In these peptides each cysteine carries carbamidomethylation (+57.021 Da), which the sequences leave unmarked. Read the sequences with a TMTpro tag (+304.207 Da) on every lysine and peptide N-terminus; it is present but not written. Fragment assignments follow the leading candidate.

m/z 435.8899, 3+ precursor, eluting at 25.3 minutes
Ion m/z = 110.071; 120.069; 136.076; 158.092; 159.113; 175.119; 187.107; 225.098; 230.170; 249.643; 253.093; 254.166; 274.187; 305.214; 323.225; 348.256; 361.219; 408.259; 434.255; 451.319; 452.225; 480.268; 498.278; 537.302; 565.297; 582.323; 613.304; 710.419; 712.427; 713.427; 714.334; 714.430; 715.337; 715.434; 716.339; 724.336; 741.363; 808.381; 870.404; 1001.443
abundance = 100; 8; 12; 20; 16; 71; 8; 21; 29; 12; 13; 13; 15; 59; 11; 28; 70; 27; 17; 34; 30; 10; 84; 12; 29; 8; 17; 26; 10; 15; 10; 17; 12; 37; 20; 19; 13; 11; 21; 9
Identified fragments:
* 110.07 = immonium H
* 158.09 = y1-NH3
* 159.11 = internal-SV-CO
* 175.12 = y1
* 187.11 = internal-SV
* 225.10 = internal-HS
* 249.64 = y4 2+
* 253.09 = internal-DH
* 274.19 = y2
* 305.21 = tag ion
* 361.22 = y3
* 408.26 = a1
* 480.27 = y4-H2O
* 498.28 = y4
* 537.30 = a2
* 565.30 = b2
* 613.30 = y5
* 724.34 = y6-NH3
* 741.36 = y6
* 808.38 = b4
* 870.40 = y7
Peptide matches:
#1 MEQDHSVR, secure
PTMs: only the fixed ones
Calculated monoisotopic mass: 1304.6468 Da
Mass error: +0.8 ppm
Bonds covered: 7 of 7
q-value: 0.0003
Taxon: Mus musculus

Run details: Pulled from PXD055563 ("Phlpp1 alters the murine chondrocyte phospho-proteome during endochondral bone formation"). The biological source of the sample is Mus musculus. Conditions of this sample: material: chondrocytes; extract: total protein (unenriched); fraction: 02. Protease used: trypsin. The spectra were recorded on Orbitrap Fusion Lumos.